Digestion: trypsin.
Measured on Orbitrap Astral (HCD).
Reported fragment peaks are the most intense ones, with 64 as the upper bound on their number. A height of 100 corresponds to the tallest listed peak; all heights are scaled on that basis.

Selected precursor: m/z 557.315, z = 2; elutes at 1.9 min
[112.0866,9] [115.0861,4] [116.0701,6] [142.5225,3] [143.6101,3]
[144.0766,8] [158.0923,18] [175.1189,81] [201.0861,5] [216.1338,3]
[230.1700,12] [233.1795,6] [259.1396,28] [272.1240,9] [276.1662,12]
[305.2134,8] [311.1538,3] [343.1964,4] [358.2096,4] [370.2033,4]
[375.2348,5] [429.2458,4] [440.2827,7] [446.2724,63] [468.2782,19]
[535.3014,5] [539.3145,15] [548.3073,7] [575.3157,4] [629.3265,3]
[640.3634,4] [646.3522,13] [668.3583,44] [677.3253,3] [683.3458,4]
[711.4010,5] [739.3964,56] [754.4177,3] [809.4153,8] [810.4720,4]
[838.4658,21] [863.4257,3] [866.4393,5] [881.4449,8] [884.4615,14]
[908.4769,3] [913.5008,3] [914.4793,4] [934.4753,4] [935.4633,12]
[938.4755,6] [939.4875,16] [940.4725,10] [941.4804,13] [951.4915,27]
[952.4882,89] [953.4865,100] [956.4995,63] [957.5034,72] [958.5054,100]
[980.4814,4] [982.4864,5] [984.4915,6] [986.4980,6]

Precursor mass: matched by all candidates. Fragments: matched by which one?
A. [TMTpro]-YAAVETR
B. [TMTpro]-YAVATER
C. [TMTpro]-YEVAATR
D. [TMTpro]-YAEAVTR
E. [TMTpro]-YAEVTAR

(D)

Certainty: 99%
Labelled peaks:
Imm-R-NH3	112.0866
y1-NH3+	158.0923
y1+	175.1189
y2-NH3+	259.1396
int AEA	272.1240
y2+	276.1662
tag ion	305.2134
y3-NH3+	358.2096
y3+	375.2348
y4-NH3+	429.2458
a1+	440.2827
y4+	446.2724
b1+	468.2782
b2+	539.3145
parent-H2O++	548.3073
y5+	575.3157
y6-NH3+	629.3265
a3+	640.3634
y6+	646.3522
b3+	668.3583
a4+	711.4010
b4+	739.3964
a5+	810.4720
b5+	838.4658